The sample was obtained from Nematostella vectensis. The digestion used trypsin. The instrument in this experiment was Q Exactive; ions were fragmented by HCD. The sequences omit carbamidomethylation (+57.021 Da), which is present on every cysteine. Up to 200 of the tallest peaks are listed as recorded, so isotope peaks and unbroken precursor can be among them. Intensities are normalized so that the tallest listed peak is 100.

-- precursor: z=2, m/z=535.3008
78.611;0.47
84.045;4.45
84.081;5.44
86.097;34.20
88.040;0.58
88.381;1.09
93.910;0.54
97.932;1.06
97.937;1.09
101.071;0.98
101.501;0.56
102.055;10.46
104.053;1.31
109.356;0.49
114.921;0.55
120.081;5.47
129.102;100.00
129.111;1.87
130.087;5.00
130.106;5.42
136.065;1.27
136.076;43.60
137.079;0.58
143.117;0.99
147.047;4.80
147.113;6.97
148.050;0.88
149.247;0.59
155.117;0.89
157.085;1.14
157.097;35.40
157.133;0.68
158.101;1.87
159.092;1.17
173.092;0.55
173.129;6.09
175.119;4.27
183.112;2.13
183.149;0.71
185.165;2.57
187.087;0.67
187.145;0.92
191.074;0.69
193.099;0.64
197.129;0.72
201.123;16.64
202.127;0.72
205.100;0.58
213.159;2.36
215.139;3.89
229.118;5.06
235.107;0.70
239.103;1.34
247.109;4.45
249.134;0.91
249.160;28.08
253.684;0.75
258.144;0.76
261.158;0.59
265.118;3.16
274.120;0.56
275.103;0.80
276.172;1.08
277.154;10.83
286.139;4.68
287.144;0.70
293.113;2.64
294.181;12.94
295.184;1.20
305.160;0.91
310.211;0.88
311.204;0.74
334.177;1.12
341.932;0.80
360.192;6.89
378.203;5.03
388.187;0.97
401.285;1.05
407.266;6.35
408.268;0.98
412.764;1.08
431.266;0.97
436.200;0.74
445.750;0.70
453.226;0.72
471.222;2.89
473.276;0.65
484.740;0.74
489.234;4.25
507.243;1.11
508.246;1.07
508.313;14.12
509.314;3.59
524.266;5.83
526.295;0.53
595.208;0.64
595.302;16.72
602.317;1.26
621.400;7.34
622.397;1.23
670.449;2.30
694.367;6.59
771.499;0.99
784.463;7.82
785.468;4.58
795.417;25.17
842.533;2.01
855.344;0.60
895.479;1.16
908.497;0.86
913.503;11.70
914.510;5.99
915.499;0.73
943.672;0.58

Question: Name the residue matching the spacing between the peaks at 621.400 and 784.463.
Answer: Measured gap 163.063 versus residue mass 163.063: a match to tyrosine (Y).

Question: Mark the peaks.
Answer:
m/z 129.10: a2
m/z 136.08: Y immonium
m/z 157.10: b2
m/z 86.10: L/I immonium
m/z 201.12: internal VE-CO
m/z 508.31: y4
m/z 294.18: y2
m/z 913.50: y7
m/z 277.15: y2-NH3
m/z 102.06: E immonium
m/z 784.46: y6
m/z 621.40: y5
m/z 147.11: y1
m/z 360.19: internal YIT-H2O
m/z 407.27: y3
m/z 914.51: y7 13C
m/z 120.08: F immonium
m/z 84.08: K-NH3 immonium
m/z 130.11: a2 13C
m/z 229.12: internal VE
m/z 378.20: internal YIT
m/z 130.09: y1-NH3
m/z 286.14: b3
m/z 785.47: y6 13C
m/z 84.05: E-H2O immonium
m/z 215.14: internal IT
m/z 509.31: y4 13C
m/z 265.12: internal EY-CO
m/z 293.11: internal EY
m/z 158.10: b2 13C
m/z 295.18: y2 13C
m/z 507.24: internal EYIT
m/z 276.17: y2-H2O
m/z 408.27: y3 13C
m/z 187.15: internal IT-CO
m/z 275.10: internal EY-H2O
m/z 258.14: a3
m/z 311.20: y5++
m/z 202.13: internal VE-CO 13C
m/z 197.13: internal IT-H2O
m/z 287.14: b3 13C
m/z 261.16: internal LF
m/z 137.08: Y immonium 13C
m/z 526.30: prec-H2O++

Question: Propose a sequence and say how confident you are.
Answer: GVEYITLFK
Estimated confidence: near certain
Alternative assignments: nothing close

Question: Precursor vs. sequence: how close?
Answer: m/z (calc) = 535.3001; error = +1.4 ppm.

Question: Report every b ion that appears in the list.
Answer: b2 and b3.

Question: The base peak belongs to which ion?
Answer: The peak at m/z 129.102 is the ion a2, which here means the first 2 residues (GV), charge 1+, minus CO.

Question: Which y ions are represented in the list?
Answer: y1, y2, y3, y4, y5, y6 and y7.